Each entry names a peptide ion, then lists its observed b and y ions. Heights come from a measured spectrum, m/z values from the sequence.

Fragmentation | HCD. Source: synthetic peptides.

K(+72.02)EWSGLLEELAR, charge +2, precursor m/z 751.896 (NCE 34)
175.119,10 y1;
246.156,5 y2;
330.166,42 b2;
359.240,8 y3;
387.195,1 b6++;
488.283,10 y4;
516.245,16 b3;
587.317,1 y10++;
603.277,3 b4;
617.325,15 y5;
629.322,1 b10++;
660.299,1 b5;
730.409,22 y6;
773.383,1 b6;
843.493,10 y7;
886.467,1 b7;
900.515,46 y8;
987.547,69 y9;
1173.626,100 y10;
1302.669,23 y11

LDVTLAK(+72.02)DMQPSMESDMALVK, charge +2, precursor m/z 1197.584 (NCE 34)
147.113,10 y1;
229.118,16 b2;
246.181,8 y2;
328.187,13 b3;
359.265,9 y3;
429.234,34 b4;
430.302,11 y4;
542.318,11 b5;
561.343,18 y5;
613.356,8 b6;
676.370,7 y6;
763.402,16 y7;
813.472,6 b7;
892.444,8 y8;
928.499,10 b8;
1023.485,6 y9;
1059.539,2 b9;
1110.517,5 y10;
1207.570,100 y11;
1335.628,7 y12;
1466.669,15 y13;
1581.696,16 y14;
1781.812,12 y15;
1852.849,7 y16

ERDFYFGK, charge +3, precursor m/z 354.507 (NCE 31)
147.113,42 y1;
176.105,10 y3++;
201.093,1 b3++;
204.134,83 y2;
257.637,3 y4++;
274.627,1 b4++;
286.151,2 b2;
351.203,100 y3;
356.158,1 b5++;
401.178,38 b3;
466.735,1 y7++;
514.266,17 y4;
548.246,62 b4;
661.334,1 y5;
711.310,16 b5;
776.361,1 y6

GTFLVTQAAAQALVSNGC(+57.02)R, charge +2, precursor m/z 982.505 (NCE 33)
159.076,7 b2;
175.119,29 y1;
306.145,45 b3;
392.171,11 y3;
419.229,29 b4;
506.214,10 y4;
593.246,54 y5;
692.314,31 y6;
805.398,29 y7;
876.436,39 y8;
1004.494,40 y9;
1075.531,67 y10;
1146.568,95 y11;
1217.606,77 y12;
1345.664,48 y13;
1446.712,100 y14;
1545.780,22 y15

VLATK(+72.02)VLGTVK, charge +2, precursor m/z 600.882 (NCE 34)
147.113,10 y1;
213.160,41 b2;
246.181,4 y2;
284.197,7 b3;
347.229,5 y3;
385.245,2 b4;
404.250,28 y4;
408.763,6 y7++;
459.287,8 y8++;
494.806,3 y9++;
517.334,29 y5;
585.361,5 b5;
616.403,29 y6;
684.429,1 b6;
816.519,24 y7;
917.567,32 y8;
988.604,100 y9;
1101.688,5 y10

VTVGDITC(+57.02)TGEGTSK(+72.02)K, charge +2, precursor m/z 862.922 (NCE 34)
147.113,48 y1;
201.123,100 b2;
347.229,27 y2;
357.213,36 b4;
434.261,45 y3;
472.240,21 b5;
535.309,14 y4;
592.330,48 y5;
778.394,58 y7;
879.442,90 y8;
1425.653,28 y13

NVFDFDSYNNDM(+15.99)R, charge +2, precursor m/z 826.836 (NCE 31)
175.119,52 y1;
214.119,100 b2;
322.154,29 y2;
361.187,20 b3;
437.181,9 y3;
476.214,12 b4;
551.224,8 y4;
589.233,2 y9++;
623.282,7 b5;
665.267,35 y5;
915.362,42 y7;
1030.389,26 y8;
1177.458,18 y9;
1292.485,19 y10;
1439.553,12 y11

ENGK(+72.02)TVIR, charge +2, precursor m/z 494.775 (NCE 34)
175.119,41 y1;
244.093,4 b2;
288.203,28 y2;
301.114,1 b3;
344.721,2 y5++;
373.232,1 y6++;
387.271,29 y3;
430.253,1 y7++;
488.319,100 y4;
602.278,1 b5;
688.435,12 y5;
701.346,1 b6;
745.457,50 y6;
859.500,7 y7

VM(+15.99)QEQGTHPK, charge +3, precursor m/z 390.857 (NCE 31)
147.113,17 y1;
191.116,3 y3++;
241.640,3 y4++;
244.166,100 y2;
247.111,38 b2;
270.150,5 y5++;
334.180,4 y6++;
375.170,16 b3;
381.224,27 y3;
398.701,2 y7++;
462.730,5 y8++;
464.203,5 b8++;
482.272,8 y4;
504.212,25 b4;
536.248,7 y9++;
539.294,64 y5;
632.271,1 b5;
667.352,8 y6;
689.292,1 b6;
790.340,1 b7;
796.395,7 y7;
927.399,1 b8

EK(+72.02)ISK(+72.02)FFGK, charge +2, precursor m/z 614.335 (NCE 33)
147.113,11 y1;
204.134,33 y2;
330.166,27 b2;
351.203,44 y3;
393.213,1 y6++;
443.250,5 b3;
449.755,1 y7++;
498.271,42 y4;
549.813,1 y8++;
698.387,21 y5;
785.419,100 y6;
898.503,82 y7;
1024.535,1 b7;
1098.619,2 y8

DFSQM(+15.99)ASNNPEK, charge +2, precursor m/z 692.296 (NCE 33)
147.113,35 y1;
263.103,63 b2;
276.155,14 y2;
350.135,10 b3;
373.208,94 y3;
453.703,3 y8++;
478.193,7 b4;
487.251,27 y4;
601.294,26 y5;
625.229,8 b5;
688.326,66 y6;
696.266,3 b6;
759.363,100 y7;
906.399,78 y8;
1034.457,13 y9;
1121.489,25 y10

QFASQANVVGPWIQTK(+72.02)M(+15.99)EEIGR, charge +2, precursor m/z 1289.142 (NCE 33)
175.119,58 y1;
232.140,58 y2;
276.134,49 b2;
345.224,53 y3;
347.171,58 b3;
434.203,28 b4;
474.267,41 y4;
603.310,26 y5;
1051.509,32 y8;
1179.567,53 y9;
1575.784,29 y12;
1632.805,100 y13;
1731.873,45 y14

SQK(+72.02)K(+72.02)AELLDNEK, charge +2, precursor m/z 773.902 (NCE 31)
147.113,56 y1;
216.098,56 b2;
276.155,9 y2;
366.200,1 y6++;
390.198,27 y3;
416.214,65 b3;
505.225,38 y4;
566.298,2 y9++;
616.330,18 b4;
618.309,29 y5;
666.356,32 y10++;
687.367,3 b5;
730.386,1 y11++;
731.393,29 y6;
816.410,3 b6;
860.436,33 y7;
929.494,3 b7;
931.473,100 y8;
1042.578,1 b8;
1131.589,58 y9;
1157.605,1 b9;
1331.705,36 y10

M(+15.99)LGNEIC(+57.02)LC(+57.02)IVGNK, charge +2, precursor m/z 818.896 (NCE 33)
147.113,53 y1;
261.127,84 b2;
261.156,19 y2;
318.148,22 b3;
318.177,97 y3;
417.246,100 y4;
432.191,15 b4;
530.330,29 y5;
561.234,39 b5;
674.318,12 b6;
1319.616,22 b11;
1319.645,22 y11